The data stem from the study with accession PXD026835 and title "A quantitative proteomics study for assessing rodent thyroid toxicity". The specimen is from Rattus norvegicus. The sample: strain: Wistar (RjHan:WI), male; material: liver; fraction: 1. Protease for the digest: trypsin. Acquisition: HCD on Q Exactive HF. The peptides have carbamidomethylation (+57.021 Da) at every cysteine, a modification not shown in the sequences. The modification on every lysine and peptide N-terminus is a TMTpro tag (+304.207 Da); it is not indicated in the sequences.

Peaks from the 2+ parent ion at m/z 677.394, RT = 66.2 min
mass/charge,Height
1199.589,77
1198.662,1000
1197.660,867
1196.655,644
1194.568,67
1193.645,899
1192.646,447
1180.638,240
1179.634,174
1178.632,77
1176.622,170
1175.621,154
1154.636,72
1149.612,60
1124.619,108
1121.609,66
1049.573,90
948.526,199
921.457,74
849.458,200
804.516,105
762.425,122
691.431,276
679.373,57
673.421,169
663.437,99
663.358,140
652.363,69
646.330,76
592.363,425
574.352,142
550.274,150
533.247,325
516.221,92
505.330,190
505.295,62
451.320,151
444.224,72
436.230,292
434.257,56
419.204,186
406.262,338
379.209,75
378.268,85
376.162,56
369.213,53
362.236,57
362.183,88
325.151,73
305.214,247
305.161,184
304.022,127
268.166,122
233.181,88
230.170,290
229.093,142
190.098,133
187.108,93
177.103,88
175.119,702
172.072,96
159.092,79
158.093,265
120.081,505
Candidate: TVSVLNGGFR [very high]
Calculated mass: 1352.7737 Da; Matched intensity: 46%; Bonds covered: 8 of 9; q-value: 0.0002; Source protein: Thiosulfate sulfurtransferase (Tst, P24329); Position in protein: 123-132; Neutral mass: 1352.773 Da; Order taken from the database: G8-F9
Peaks accounted for: 175.119 -> y1, 379.209 -> y3, 436.230 -> y4, 550.274 -> y5, 663.358 -> y6, 762.425 -> y7, 849.458 -> y8, 948.526 -> y9, 406.262 -> b1, 505.330 -> b2, 592.363 -> b3, 691.431 -> b4, 804.516 -> b5, 158.093 -> y1-NH3, 305.161 -> y2-NH3, 362.183 -> y3-NH3, 419.204 -> y4-NH3, 533.247 -> y5-NH3, 646.330 -> y6-NH3, 574.352 -> b3-H2O, 673.421 -> b4-H2O, 378.268 -> a1, 663.437 -> a4, 172.072 -> int NG, 187.108 -> int VS, 229.093 -> int NGG, 376.162 -> int NGGF, 120.081 -> imm(F), 305.214 -> intact tag